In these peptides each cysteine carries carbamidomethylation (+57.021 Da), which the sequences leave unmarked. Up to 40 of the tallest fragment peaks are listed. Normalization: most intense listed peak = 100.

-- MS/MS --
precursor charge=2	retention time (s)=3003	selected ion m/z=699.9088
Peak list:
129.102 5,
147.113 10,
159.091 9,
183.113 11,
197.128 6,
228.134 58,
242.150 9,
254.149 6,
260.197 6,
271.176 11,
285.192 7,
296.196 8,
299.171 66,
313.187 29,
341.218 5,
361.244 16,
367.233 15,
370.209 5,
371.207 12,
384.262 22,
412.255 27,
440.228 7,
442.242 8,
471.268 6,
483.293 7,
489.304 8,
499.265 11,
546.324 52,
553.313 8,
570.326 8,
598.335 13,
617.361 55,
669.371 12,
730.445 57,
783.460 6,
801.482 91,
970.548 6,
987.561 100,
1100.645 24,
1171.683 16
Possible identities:
- GAVALWALAGQTLK | very high
PTMs: none
Formula: C65H107N17O17
Calculated mass: 1397.8031 Da
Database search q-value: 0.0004
Precursor neutral mass: 1397.803 Da
Residues the ladder does not order: G1-V3
Peaks accounted for: 987.561 y9, 801.482 y8, 299.171 b4, 228.134 b3, 730.445 y7, 617.361 y6, 546.324 y5, 313.187 int ALAG, 412.255 b5, 1100.645 y10, 384.262 a5, 361.244 y3, 1171.683 y11, 598.335 b6, 371.207 int ALW, 669.371 b7, 271.176 a4, 147.113 y1, 159.091 Imm-W, 242.150 int AVA, 489.304 y4, 442.242 int ALWA, 260.197 y2, 370.209 int LAGQ, 129.102 y1-H2O

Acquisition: Conditions of this sample: run type: standard; material: synthetic tryptic peptide pool. Spectra were acquired by HCD fragmentation; the instrument was Orbitrap Fusion ETD. The sample consists of synthetic peptides.